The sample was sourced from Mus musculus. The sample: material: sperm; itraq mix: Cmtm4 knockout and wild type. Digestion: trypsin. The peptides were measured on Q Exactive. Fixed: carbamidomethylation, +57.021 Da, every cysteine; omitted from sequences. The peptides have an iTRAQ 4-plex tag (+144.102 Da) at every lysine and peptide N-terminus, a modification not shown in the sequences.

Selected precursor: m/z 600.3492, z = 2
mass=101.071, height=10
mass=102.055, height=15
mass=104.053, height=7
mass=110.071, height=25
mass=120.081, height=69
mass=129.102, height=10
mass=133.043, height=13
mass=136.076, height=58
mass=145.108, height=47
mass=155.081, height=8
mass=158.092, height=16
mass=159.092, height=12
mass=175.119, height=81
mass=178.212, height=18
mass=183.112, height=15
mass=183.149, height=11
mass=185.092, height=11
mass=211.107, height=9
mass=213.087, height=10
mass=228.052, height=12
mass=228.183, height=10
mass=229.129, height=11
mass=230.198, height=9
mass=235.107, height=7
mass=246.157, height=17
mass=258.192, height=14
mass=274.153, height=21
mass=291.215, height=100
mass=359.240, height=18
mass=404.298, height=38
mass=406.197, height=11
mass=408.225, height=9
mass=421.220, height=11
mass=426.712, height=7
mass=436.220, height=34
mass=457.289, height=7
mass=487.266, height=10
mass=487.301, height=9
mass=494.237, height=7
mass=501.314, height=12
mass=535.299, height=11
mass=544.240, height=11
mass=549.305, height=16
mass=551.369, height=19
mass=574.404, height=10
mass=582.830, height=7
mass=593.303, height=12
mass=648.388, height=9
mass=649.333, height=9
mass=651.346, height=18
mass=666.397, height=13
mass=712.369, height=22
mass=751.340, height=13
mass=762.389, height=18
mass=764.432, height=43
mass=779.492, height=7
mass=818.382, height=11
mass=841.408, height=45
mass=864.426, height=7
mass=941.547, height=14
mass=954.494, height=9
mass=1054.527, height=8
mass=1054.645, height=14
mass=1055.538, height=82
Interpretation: EFIDFLK (0.98)
PTMs: only the fixed ones
Calculated monoisotopic mass: 1198.6841 Da
Precursor mass error: -0.2 ppm
Explained intensity: 29%
Backbone bonds with an ion: 6 of 6
Protein: Rab5 GDP/GTP exchange factor (Rabgef1, Q9JM13)
Protein's organism: Mus musculus
Residues the ladder does not order: none
Labelled peaks:
mass=101.071, height=10 ?
mass=102.055, height=15 imm E
mass=104.053, height=7 ?
mass=110.071, height=25 ?
mass=120.081, height=69 imm F
mass=129.102, height=10 ?
mass=133.043, height=13 ?
mass=136.076, height=58 ?
mass=145.108, height=47 whole tag
mass=155.081, height=8 ?
mass=158.092, height=16 ?
mass=159.092, height=12 ?
mass=175.119, height=81 ?
mass=178.212, height=18 ?
mass=183.112, height=15 ?
mass=183.149, height=11 ?
mass=185.092, height=11 ?
mass=211.107, height=9 ?
mass=213.087, height=10 ?
mass=228.052, height=12 ?
mass=228.183, height=10 ?
mass=229.129, height=11 ?
mass=230.198, height=9 ?
mass=235.107, height=7 ?
mass=246.157, height=17 a1
mass=258.192, height=14 ?
mass=274.153, height=21 b1
mass=291.215, height=100 y1
mass=359.240, height=18 ?
mass=404.298, height=38 y2
mass=406.197, height=11 ?
mass=408.225, height=9 ?
mass=421.220, height=11 b2
mass=426.712, height=7 ?
mass=436.220, height=34 ?
mass=457.289, height=7 ?
mass=487.266, height=10 ?
mass=487.301, height=9 ?
mass=494.237, height=7 ?
mass=501.314, height=12 ?
mass=535.299, height=11 ?
mass=544.240, height=11 ?
mass=549.305, height=16 ?
mass=551.369, height=19 y3
mass=574.404, height=10 ?
mass=582.830, height=7 ?
mass=593.303, height=12 ?
mass=648.388, height=9 y4-H2O
mass=649.333, height=9 b4
mass=651.346, height=18 ?
mass=666.397, height=13 y4
mass=712.369, height=22 ?
mass=751.340, height=13 ?
mass=762.389, height=18 ?
mass=764.432, height=43 ?
mass=779.492, height=7 ?
mass=818.382, height=11 ?
mass=841.408, height=45 ?
mass=864.426, height=7 ?
mass=941.547, height=14 ?
mass=954.494, height=9 ?
mass=1054.527, height=8 ?
mass=1054.645, height=14 ?
mass=1055.538, height=82 ?